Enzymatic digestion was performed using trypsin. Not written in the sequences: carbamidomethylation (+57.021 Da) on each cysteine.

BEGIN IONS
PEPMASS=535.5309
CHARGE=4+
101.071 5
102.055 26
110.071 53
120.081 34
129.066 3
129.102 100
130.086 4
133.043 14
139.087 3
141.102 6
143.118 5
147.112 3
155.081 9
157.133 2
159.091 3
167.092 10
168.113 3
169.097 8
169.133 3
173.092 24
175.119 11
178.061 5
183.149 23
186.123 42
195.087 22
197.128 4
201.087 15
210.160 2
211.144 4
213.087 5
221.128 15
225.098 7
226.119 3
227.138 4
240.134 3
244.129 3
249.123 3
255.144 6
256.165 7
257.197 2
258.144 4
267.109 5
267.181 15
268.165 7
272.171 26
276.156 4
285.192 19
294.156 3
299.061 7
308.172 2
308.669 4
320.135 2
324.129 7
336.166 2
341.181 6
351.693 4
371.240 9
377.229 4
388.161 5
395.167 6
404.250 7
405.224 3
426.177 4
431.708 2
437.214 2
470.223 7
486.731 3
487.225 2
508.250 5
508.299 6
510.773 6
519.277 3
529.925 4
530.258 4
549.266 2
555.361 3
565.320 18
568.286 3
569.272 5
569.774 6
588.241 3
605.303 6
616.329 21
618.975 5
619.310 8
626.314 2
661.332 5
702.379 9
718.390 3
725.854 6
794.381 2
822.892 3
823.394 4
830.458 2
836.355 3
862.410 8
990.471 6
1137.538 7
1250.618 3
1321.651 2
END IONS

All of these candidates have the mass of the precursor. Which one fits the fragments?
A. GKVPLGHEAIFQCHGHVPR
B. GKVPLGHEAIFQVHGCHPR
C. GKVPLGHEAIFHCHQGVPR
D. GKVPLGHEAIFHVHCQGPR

Answer: A, GKVPLGHEAIFQCHGHVPR. The counts of b and y ions that match are 22 for A, 17 for B, 16 for C and 15 for D.

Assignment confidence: confident, 99%
Labelled peaks: 175.119 (y1) | 272.171 (y2) | 371.240 (y3) | 508.299 (y4) | 565.320 (y5) | 702.379 (y6) | 351.693 (y6(2+)) | 862.410 (y7) | 431.708 (y7(2+)) | 990.471 (y8) | 1137.538 (y9) | 569.272 (y9(2+)) | 1250.618 (y10) | 1321.651 (y11) | 661.332 (y11(2+)) | 725.854 (y12(2+)) | 794.381 (y13(2+)) | 529.925 (y13(3+)) | 822.892 (y14(2+)) | 618.975 (y16(3+)) | 186.123 (b2) | 285.192 (b3) | 255.144 (y2-NH3) | 487.225 (y8-NH3(2+)) | 168.113 (b2-H2O) | 169.097 (b2-NH3) | 267.181 (b3-H2O) | 268.165 (b3-NH3) | 257.197 (a3) | 294.156 (int(GHV)) | 308.172 (int(LGH)) | 324.129 (int(GHE)) | 395.167 (int(GHEA)) | 405.224 (int(PLGH)) | 437.214 (int(LGHE)) | 605.303 (int(PLGHEA)) | 101.071 (imm Q) | 102.055 (imm E) | 110.071 (imm H) | 120.081 (imm F) | 133.043 (imm C(cam)) | 530.258 (y13(3+) iso1) | 569.774 (y9(2+) iso1) | 619.310 (y16(3+) iso1) | 823.394 (y14(2+) iso1)